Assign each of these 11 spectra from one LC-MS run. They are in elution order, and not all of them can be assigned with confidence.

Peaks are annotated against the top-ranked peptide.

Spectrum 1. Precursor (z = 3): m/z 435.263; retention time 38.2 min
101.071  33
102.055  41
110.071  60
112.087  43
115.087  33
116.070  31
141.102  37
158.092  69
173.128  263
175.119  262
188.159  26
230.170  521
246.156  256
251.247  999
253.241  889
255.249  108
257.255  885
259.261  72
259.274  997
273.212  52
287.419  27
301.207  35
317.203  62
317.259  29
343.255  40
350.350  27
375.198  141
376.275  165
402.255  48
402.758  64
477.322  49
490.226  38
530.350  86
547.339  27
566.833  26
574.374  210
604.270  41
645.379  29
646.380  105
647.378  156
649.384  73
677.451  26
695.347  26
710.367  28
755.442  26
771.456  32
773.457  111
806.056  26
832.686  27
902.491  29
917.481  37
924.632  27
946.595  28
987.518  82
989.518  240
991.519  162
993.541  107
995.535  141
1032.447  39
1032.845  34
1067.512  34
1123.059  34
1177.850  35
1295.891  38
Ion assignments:
* 175.119 = y1 +R
* 246.156 = y2 +A
* 375.198 = y3 +E
* 490.226 = y4 +D
* 604.270 = y5 +N
* 343.255 = b1 +[TMT6plex]-L
* 158.092 = y1-NH3
* 102.055 = Imm-E
* 112.087 = Imm-R-NH3
* 230.170 = tag ion
Ranking: {"[TMT6plex]-LK[TMT6plex]NDEAR": "fairly confident"}
Modified residues: a TMT 6/10/11-plex tag on the N-terminus and a TMT 6/10/11-plex tag on K2; Chemical formula: C50[13C]8H100N14[15N]2O17; Calculated monoisotopic mass: 1302.7661 Da; Stretches of unproven order: none

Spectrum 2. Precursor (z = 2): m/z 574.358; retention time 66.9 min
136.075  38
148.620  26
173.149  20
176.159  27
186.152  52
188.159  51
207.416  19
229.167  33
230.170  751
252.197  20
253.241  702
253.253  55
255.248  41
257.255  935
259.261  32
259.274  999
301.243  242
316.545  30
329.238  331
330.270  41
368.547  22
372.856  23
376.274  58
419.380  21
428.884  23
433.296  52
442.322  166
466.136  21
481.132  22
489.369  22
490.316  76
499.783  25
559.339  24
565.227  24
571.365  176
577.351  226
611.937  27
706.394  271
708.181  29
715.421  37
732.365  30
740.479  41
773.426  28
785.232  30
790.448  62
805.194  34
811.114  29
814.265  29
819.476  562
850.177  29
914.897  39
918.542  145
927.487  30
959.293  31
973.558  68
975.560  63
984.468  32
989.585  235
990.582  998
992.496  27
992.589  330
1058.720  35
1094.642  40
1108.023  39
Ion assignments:
* 376.274 = y1 +K[TMT6plex]
* 433.296 = y2 +G
* 490.316 = y3 +G
* 577.351 = y4 +S
* 706.394 = y5 +E
* 819.476 = y6 +I
* 329.238 = b1 +[TMT6plex]-V
* 442.322 = b2 +I
* 571.365 = b3 +E
* 715.421 = b5 +SG
* 559.339 = y4-H2O
* 301.243 = a1
* 230.170 = tag ion
Ranking: {"[TMT6plex]-VIESGGK[TMT6plex]": "fairly confident"}
Modified residues: a TMT 6/10/11-plex tag on the N-terminus and a TMT 6/10/11-plex tag on K7; Chemical formula: C45[13C]8H92N10[15N]2O15; Calculated monoisotopic mass: 1146.7014 Da; Stretches of unproven order: none

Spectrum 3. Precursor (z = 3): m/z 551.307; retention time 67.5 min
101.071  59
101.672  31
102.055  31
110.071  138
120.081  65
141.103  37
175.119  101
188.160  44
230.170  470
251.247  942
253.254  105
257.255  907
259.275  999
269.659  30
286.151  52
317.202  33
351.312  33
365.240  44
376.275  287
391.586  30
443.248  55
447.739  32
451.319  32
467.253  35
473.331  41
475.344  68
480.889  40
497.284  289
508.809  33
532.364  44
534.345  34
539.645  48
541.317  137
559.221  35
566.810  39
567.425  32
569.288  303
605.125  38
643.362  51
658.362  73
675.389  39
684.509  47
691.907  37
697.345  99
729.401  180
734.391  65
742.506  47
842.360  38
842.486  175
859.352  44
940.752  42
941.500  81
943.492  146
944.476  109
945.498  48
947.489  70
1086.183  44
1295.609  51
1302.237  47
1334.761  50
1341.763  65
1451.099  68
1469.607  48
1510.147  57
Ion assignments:
* 175.119 = y1 +R
* 658.362 = y5
* 729.401 = y6 +A
* 842.486 = y7 +L
* 317.202 = b1 +[TMT6plex]-S
* 569.288 = b3 +HD
* 697.345 = b4 +Q
* 286.151 = y2-NH3
* 101.071 = Imm-Q
* 110.071 = Imm-H
* 230.170 = tag ion
Ranking: {"[TMT6plex]-SHDQILANQLQR": "fairly confident"}
Modified residues: a TMT 6/10/11-plex tag on the N-terminus; Chemical formula: C67[13C]4H119N22[15N]O22; Calculated monoisotopic mass: 1650.9005 Da; Stretches of unproven order: H2-D3, N8-Q11

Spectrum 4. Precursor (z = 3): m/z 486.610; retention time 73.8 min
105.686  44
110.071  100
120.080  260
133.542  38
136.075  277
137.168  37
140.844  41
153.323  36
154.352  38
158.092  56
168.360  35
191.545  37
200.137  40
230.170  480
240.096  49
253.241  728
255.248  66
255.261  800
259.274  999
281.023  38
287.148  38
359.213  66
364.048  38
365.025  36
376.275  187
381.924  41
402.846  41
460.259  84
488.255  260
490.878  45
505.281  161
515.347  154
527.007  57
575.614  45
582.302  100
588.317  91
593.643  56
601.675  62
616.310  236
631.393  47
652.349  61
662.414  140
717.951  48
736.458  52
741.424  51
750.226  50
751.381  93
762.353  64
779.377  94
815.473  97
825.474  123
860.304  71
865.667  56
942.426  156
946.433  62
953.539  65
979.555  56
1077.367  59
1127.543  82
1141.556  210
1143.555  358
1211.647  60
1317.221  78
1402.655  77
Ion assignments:
* 376.275 = y1 +K[TMT6plex]
* 359.213 = b1 +[TMT6plex]-E
* 488.255 = b2 +E
* 616.310 = b3 +Q
* 779.377 = b4 +Y
* 515.347 = y2-NH3
* 662.414 = y3-NH3
* 825.474 = y4-NH3
* 953.539 = y5-NH3
* 762.353 = b4-NH3
* 460.259 = a2
* 588.317 = a3
* 751.381 = a4
* 120.080 = Imm-F
* 136.075 = Imm-Y
* 230.170 = tag ion
Ranking: {"[TMT6plex]-EEQYFRK[TMT6plex]": "leaning"}

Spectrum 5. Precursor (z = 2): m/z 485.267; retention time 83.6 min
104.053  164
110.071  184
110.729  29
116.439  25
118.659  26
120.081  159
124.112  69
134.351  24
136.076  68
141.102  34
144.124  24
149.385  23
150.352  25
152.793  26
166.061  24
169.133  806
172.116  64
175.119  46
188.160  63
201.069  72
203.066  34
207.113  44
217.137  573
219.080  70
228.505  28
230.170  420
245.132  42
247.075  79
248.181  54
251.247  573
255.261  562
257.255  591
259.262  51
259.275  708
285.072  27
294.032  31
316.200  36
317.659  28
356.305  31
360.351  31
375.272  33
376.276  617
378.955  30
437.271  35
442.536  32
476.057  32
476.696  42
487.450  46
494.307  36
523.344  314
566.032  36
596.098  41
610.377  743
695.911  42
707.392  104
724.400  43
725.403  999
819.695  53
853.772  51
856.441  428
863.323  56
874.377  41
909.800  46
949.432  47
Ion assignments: no ion series assigned
Ranking: not identified

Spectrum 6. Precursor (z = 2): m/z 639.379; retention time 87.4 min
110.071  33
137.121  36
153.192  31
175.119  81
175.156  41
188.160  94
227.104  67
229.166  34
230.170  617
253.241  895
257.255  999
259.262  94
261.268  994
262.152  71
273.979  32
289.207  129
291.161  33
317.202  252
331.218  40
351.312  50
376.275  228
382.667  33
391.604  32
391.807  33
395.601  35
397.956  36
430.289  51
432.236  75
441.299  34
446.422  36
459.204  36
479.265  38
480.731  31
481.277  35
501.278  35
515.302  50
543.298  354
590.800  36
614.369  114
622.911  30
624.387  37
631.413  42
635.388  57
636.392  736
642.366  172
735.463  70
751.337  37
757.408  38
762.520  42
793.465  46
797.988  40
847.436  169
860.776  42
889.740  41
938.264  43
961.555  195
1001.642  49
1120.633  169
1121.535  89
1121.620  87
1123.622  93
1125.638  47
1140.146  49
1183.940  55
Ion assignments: no ion series assigned
Ranking: not identified

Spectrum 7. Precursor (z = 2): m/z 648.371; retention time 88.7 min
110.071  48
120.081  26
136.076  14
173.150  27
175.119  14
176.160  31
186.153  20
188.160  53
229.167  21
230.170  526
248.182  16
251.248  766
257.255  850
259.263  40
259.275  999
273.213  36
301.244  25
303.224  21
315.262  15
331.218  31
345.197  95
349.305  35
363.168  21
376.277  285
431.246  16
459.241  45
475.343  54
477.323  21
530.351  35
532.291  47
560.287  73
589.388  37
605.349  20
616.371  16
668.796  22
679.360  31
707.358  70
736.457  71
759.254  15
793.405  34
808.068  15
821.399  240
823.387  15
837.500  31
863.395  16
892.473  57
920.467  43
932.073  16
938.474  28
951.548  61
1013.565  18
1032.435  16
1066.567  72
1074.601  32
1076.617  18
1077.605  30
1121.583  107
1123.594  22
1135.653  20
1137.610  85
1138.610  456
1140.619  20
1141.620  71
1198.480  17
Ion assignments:
* 376.277 = y1 +K[TMT6plex]
* 475.343 = y2 +V
* 589.388 = y3 +N
* 736.457 = y4 +F
* 837.500 = y5 +T
* 951.548 = y6 +N
* 345.197 = b1 +[TMT6plex]-D
* 459.241 = b2 +N
* 560.287 = b3 +T
* 707.358 = b4 +F
* 821.399 = b5 +N
* 920.467 = b6 +V
* 431.246 = a2
* 532.291 = a3
* 679.360 = a4
* 793.405 = a5
* 892.473 = a6
* 120.081 = Imm-F
* 230.170 = tag ion
Ranking: {"[TMT6plex]-DNTFNVK[TMT6plex]": "fairly confident"}
Modified residues: a TMT 6/10/11-plex tag on the N-terminus and a TMT 6/10/11-plex tag on K7; Chemical formula: C52[13C]8H96N12[15N]2O17; Calculated monoisotopic mass: 1294.7287 Da; Stretches of unproven order: none

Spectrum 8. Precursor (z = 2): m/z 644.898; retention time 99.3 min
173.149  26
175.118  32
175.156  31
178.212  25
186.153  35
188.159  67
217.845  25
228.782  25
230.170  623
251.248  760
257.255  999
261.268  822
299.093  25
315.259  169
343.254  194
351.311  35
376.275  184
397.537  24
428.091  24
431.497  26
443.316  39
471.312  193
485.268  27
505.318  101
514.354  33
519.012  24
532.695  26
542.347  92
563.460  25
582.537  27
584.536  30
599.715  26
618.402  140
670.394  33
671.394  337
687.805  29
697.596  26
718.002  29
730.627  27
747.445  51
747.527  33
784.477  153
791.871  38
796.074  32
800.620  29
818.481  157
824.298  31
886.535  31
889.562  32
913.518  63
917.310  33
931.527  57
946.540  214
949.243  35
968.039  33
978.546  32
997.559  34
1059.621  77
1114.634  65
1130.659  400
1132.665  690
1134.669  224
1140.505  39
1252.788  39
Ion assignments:
* 376.275 = y1 +K[TMT6plex]
* 505.318 = y2 +E
* 618.402 = y3 +I
* 747.445 = y4 +E
* 818.481 = y5 +A
* 946.540 = y6 +Q
* 343.254 = b1 +[TMT6plex]-L
* 471.312 = b2 +Q
* 542.347 = b3 +A
* 671.394 = b4 +E
* 784.477 = b5 +I
* 913.518 = b6 +E
* 315.259 = a1
* 443.316 = a2
* 514.354 = a3
* 230.170 = tag ion
Ranking: {"[TMT6plex]-LQAEIEK[TMT6plex]": "fairly confident"}
Modified residues: a TMT 6/10/11-plex tag on the N-terminus and a TMT 6/10/11-plex tag on K7; Chemical formula: C52[13C]8H103N11[15N]2O17; Calculated monoisotopic mass: 1287.7804 Da; Stretches of unproven order: none

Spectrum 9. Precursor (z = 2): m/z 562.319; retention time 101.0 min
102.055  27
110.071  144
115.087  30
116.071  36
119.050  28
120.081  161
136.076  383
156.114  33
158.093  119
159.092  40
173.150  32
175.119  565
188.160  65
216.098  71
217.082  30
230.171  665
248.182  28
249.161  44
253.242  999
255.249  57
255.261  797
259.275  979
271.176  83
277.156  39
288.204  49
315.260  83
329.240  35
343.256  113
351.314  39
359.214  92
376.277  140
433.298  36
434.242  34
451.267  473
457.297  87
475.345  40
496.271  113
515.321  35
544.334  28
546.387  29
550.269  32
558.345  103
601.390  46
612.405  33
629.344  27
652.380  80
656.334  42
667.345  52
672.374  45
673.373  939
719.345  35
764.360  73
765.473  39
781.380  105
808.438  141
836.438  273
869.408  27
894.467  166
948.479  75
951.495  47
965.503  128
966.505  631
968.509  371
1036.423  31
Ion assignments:
* 175.119 = y1 +R
* 288.204 = y2 +L
* 451.267 = y3 +Y
* 667.345 = y5 +TD
* 781.380 = y6 +N
* 343.256 = b1 +[TMT6plex]-L
* 457.297 = b2 +N
* 558.345 = b3 +T
* 673.373 = b4 +D
* 836.438 = b5 +Y
* 158.093 = y1-NH3
* 271.176 = y2-NH3
* 434.242 = y3-NH3
* 764.360 = y6-NH3
* 315.260 = a1
* 808.438 = a5
* 136.076 = Imm-Y
* 230.171 = tag ion
Ranking: {"[TMT6plex]-LNTDYLR": "fairly confident"}
Modified residues: a TMT 6/10/11-plex tag on the N-terminus; Chemical formula: C47[13C]4H83N12[15N]O15; Calculated monoisotopic mass: 1122.6236 Da; Stretches of unproven order: none

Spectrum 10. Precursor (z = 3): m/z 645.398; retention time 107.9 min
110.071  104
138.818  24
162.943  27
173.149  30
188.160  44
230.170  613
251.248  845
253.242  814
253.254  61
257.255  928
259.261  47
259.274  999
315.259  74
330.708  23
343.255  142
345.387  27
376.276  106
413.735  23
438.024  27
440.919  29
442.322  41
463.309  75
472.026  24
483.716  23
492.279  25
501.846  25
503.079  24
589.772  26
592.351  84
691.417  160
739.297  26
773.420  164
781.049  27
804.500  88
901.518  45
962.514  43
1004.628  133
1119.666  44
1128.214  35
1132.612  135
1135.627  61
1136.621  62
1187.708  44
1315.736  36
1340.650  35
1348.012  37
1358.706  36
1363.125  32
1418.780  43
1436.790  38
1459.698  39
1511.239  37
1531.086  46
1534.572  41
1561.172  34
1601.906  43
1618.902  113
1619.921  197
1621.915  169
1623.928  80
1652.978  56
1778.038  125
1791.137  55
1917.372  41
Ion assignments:
* 376.276 = y1 +K[TMT6plex]
* 463.309 = y2 +S
* 592.351 = y3 +E
* 691.417 = y4 +V
* 804.500 = y5 +I
* 343.255 = b1 +[TMT6plex]-I
* 442.322 = b2 +V
* 773.420 = b5 +SED
* 315.259 = a1
* 230.170 = tag ion
Ranking: {"[TMT6plex]-IVSEDK[TMT6plex]IVESK[TMT6plex]": "fairly confident"}
Modified residues: a TMT 6/10/11-plex tag on the N-terminus, a TMT 6/10/11-plex tag on K6 and a TMT 6/10/11-plex tag on K11; Chemical formula: C78[13C]12H155N16[15N]3O26; Calculated monoisotopic mass: 1933.1704 Da; Stretches of unproven order: S3-D5

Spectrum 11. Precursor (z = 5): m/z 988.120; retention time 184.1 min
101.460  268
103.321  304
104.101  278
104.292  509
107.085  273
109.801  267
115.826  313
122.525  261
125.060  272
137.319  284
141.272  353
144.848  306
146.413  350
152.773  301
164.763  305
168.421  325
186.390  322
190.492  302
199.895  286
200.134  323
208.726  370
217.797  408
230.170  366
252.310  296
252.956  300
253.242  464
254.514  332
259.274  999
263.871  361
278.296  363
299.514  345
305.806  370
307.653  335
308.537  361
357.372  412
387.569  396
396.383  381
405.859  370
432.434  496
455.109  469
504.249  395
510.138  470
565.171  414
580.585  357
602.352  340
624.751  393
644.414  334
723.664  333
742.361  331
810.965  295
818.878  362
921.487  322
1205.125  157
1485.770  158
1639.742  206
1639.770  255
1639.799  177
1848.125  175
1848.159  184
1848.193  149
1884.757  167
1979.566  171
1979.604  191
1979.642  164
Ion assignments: no ion series assigned
Ranking: none found

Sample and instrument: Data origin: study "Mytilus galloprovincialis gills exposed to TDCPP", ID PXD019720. Sampled organism(s): Mytilus galloprovincialis. Conditions of this sample: run type: fraction series; material: gills; mixed conditions: control, solvent control (acetone) and TDCPP 10 µg/L at 7 and 28 days; extract: high pH reversed-phase peptide fraction; fraction: fraction 4. The protease here was trypsin. Acquisition was done on LTQ Orbitrap Elite.